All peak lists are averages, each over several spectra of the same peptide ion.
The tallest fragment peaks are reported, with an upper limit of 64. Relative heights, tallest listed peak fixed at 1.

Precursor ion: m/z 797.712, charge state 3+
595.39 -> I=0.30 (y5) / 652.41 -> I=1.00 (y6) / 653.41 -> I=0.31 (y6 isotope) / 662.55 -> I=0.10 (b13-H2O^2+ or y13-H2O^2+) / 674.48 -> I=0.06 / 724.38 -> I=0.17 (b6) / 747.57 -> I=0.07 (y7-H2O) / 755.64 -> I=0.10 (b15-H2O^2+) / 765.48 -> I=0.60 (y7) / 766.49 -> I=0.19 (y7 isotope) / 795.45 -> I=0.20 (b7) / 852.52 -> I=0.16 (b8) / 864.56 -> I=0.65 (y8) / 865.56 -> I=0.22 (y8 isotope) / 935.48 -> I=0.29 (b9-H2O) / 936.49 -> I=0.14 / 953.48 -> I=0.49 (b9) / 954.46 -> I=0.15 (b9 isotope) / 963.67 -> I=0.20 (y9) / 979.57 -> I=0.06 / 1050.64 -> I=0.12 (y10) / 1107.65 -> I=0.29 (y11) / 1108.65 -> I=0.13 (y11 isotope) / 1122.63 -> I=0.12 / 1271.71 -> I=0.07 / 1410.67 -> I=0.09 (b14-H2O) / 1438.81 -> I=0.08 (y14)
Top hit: AHEEEQAGTPAYGSVVLGGTFDR - 0.99
Modified residues: none | Molecular formula: C103H155N29O37 | Stretches of unproven order: A1-Q6, P10-Y12, G19-R23

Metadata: Organism of origin: Zea mays. Note that fragmentation was by HCD. MS2 resolution: low (0.5 m/z tolerance).